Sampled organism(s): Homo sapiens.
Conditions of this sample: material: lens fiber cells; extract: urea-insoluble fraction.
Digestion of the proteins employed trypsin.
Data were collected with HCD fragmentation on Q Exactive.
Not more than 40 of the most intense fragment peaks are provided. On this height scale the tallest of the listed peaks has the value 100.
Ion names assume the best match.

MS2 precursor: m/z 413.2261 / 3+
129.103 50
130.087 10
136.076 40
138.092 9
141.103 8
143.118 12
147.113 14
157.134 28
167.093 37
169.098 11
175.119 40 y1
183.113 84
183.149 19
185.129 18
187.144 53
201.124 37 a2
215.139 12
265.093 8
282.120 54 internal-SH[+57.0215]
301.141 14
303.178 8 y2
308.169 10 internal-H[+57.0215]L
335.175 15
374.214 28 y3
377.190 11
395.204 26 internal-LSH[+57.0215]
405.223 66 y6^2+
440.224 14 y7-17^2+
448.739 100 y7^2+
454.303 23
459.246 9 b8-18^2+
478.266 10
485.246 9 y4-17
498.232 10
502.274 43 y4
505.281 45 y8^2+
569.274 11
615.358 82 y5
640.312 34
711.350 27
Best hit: EVLSH[+57.0215]LQAQR
Probability: 90%
Other candidates: none found
Mods: carbamidomethylation on H5
Formula: C52H88N18O17
Monoisotopic mass: 1236.6575 Da
Precursor error: -0.8 ppm
Intensity explained: 50%
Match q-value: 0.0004
Order not shown by the fragments: E1-V2